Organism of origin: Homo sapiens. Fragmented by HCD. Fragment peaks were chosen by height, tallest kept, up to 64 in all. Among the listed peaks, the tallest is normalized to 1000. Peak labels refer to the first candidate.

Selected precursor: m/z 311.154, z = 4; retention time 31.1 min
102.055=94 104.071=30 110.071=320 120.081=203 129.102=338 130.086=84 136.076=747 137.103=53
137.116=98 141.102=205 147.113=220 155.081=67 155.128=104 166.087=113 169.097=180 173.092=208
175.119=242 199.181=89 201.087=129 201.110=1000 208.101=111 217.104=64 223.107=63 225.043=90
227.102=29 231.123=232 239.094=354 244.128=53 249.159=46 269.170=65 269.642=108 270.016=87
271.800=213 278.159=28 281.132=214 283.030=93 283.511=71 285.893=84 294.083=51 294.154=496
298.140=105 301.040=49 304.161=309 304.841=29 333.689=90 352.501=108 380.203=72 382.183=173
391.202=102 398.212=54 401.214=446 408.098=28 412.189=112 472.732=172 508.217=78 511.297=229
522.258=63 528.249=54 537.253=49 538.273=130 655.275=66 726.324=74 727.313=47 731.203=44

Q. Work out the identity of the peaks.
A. y3++ = 201.11, imm Y = 136.08, y3 = 401.21, imm H = 110.07, y2 = 304.16, y1 = 175.12, b7+++ = 281.13, internal AE-CO = 173.09, a2 = 141.10, b2 = 169.10, y9+++ = 382.18, y7++ = 472.73, y4 = 538.27, internal AE = 201.09, b7-H2O++ = 412.19, y4++ = 269.64, b3 = 298.14, y6++ = 391.20, imm E = 102.06, y5++ = 333.69, y8-H2O++ = 528.25, internal DK = 244.13, y8++ = 537.25, internal PE = 227.10

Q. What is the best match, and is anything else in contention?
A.
1. PAEYDKHPER - 99%

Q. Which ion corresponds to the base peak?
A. It is y3++ at m/z 201.110: the last 3 residues (PER), charge 2+.

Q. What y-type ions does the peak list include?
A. y1, y2, y3, y4, y5, y6, y7, y8 and y9.

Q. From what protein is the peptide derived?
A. Alpha-aminoadipic semialdehyde synthase, mitochondrial (AASS, Q9UDR5), residues 281 to 290.

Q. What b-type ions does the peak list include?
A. b2, b3 and b7.